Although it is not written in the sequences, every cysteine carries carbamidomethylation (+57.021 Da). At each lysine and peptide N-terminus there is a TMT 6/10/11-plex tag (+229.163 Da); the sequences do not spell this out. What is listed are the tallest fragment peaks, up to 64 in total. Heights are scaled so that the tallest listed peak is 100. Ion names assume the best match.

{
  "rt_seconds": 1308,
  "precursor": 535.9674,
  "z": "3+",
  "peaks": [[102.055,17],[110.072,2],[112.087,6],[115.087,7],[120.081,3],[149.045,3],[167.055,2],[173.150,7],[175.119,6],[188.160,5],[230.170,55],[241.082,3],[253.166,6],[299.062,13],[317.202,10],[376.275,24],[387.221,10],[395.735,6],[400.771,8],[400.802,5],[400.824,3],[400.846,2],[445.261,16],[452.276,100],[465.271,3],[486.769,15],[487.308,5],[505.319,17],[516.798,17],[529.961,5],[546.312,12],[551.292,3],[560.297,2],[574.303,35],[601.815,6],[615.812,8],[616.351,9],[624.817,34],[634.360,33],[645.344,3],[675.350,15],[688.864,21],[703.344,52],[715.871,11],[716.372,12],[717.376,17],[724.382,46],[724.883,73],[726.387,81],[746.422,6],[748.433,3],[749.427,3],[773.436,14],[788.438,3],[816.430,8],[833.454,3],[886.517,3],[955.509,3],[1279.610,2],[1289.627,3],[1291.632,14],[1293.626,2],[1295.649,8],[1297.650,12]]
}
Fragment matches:
| m/z | ion |
|---|---|
| 376.275 | y1 |
| 505.319 | y2 |
| 253.166 | y2++ |
| 634.360 | y3 |
| 395.735 | y4++ |
| 452.276 | y5++ |
| 516.798 | y6++ |
| 645.344 | y8++ |
| 317.202 | b1 |
| 445.261 | b2 |
| 574.303 | b3 |
| 703.344 | b4 |
| 816.430 | b5 |
| 486.769 | b6++ |
| 551.292 | b7++ |
| 615.812 | b8++ |
| 487.308 | y2-H2O |
| 616.351 | y3-H2O |
| 773.436 | y4-NH3 |
| 387.221 | y4-NH3++ |
| 886.517 | y5-NH3 |
| 955.509 | b6-NH3 |
| 546.312 | a3 |
| 675.350 | a4 |
| 788.438 | a5 |
| 529.961 | prec-H2O+++ |
| 102.055 | immonium E |
| 112.087 | immonium R-NH3 |
| 230.170 | tag ion |
Peptide: SQEELREEK
Probability: 0.99
Also possible: none found
Chemical formula: C62[13C]8H118N16[15N]2O24
Precursor mass error: +1.8 ppm
Matched intensity: 54%
Backbone bonds with an ion: 8 of 8
Neutral mass: 1604.880 Da
Stretches of unproven order: none

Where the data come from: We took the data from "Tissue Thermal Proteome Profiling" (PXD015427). The sample was taken from Rattus norvegicus. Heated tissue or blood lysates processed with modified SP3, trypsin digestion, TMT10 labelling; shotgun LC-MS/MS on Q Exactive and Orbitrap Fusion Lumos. Protease: trypsin. Fragmentation technique: HCD.